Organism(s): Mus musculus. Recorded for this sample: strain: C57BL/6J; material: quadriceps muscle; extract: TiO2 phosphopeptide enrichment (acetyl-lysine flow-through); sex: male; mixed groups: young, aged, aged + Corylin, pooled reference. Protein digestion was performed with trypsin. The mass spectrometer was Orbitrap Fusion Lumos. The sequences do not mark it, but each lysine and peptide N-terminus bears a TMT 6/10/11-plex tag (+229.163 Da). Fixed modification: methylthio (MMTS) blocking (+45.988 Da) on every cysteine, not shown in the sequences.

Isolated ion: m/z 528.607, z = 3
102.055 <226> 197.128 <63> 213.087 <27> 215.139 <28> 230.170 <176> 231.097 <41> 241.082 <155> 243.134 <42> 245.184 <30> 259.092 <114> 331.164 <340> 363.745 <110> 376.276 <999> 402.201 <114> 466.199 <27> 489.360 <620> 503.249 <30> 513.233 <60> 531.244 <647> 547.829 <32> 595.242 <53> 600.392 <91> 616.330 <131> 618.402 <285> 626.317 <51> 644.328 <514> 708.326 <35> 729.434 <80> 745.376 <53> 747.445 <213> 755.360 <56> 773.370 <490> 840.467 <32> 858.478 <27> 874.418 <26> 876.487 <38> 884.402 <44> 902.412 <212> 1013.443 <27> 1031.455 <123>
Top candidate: CSELEEELK
Assignment confidence: 0.99
Close rivals: nothing close
Mods: only the fixed ones
Elemental formula: C61[13C]8H116N12[15N]2O23S2
Explained intensity: 45%
Bonds covered: 7 of 8
Organism: Mus musculus
Order taken from the database: C1-S2
Identified fragments:
102.055 <226> [imm(E)] 197.128 <63> [unassigned] 213.087 <27> [unassigned] 215.139 <28> [unassigned] 230.170 <176> [tag ion] 231.097 <41> [unassigned] 241.082 <155> [unassigned] 243.134 <42> [unassigned] 245.184 <30> [y(2)++] 259.092 <114> [unassigned] 331.164 <340> [unassigned] 363.745 <110> [unassigned] 376.276 <999> [y(1)] 402.201 <114> [unassigned] 466.199 <27> [b(2)] 489.360 <620> [y(2)] 503.249 <30> [unassigned] 513.233 <60> [unassigned] 531.244 <647> [unassigned] 547.829 <32> [unassigned] 595.242 <53> [b(3)] 600.392 <91> [y(3)-H2O] 616.330 <131> [unassigned] 618.402 <285> [y(3)] 626.317 <51> [unassigned] 644.328 <514> [unassigned] 708.326 <35> [b(4)] 729.434 <80> [y(4)-H2O] 745.376 <53> [unassigned] 747.445 <213> [y(4)] 755.360 <56> [unassigned] 773.370 <490> [unassigned] 840.467 <32> [unassigned] 858.478 <27> [y(5)-H2O] 874.418 <26> [unassigned] 876.487 <38> [y(5)] 884.402 <44> [unassigned] 902.412 <212> [unassigned] 1013.443 <27> [unassigned] 1031.455 <123> [unassigned]